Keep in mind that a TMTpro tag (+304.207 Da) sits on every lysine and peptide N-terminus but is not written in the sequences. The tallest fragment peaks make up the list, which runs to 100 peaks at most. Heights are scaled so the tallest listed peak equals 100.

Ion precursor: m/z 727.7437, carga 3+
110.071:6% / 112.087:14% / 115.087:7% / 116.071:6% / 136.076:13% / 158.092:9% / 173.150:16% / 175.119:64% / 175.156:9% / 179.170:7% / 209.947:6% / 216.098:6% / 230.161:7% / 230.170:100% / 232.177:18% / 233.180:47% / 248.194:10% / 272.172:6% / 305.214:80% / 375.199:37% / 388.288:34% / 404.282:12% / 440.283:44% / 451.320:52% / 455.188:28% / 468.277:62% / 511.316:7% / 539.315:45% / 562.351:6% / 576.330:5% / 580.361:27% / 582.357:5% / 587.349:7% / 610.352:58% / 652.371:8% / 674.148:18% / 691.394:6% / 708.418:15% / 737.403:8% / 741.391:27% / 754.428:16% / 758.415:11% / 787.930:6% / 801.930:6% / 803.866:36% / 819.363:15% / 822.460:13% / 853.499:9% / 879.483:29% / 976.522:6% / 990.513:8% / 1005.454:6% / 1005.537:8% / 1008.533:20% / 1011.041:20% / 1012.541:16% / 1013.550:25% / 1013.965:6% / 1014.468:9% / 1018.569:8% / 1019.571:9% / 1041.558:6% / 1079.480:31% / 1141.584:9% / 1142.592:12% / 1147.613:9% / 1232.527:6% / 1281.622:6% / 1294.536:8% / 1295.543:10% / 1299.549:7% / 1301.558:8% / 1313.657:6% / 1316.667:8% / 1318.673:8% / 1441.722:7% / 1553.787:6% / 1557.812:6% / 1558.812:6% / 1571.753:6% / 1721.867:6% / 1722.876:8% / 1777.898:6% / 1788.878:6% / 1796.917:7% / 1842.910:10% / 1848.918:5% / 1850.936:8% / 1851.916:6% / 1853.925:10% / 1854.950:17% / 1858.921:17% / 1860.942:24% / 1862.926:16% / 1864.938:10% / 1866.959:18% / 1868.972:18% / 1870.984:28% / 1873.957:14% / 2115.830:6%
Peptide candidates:
#1 YAAMKEGNQEK (confidence 0.99)
Modified residues: only the fixed ones; Chemical formula: C77[13C]21H160N18[15N]6O28S; Matched intensity: 33%; Bonds covered: 10 of 10; From protein: Corrinoid adenosyltransferase MMAB (MMAB, Q96EY8); Protein positions: 226-236; Observed mass: 2180.209 Da
Peak identities: y1 at 451.320; y2 at 580.361; y3 at 708.418; y4 at 822.460; y5 at 879.483; y6 at 1008.533; b1 at 468.277; b2 at 539.315; b3 at 610.352; b4 at 741.391; b5 2+ at 587.349; b8 2+ at 737.403; y2-H2O at 562.351; y3-NH3 at 691.394; y6-H2O at 990.513; a1 at 440.283; a2 at 511.316; a3 at 582.357; imm(Y) at 136.076; whole tag at 305.214

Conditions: The specimen is from Homo sapiens. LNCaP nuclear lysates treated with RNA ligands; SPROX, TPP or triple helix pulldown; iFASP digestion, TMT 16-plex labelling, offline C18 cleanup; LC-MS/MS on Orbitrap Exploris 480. Sample details: strain: LNCaP; material: nuclear lysate. The protein sample was treated with trypsin for digestion. Spectra were recorded on Orbitrap Exploris 480 using HCD fragmentation.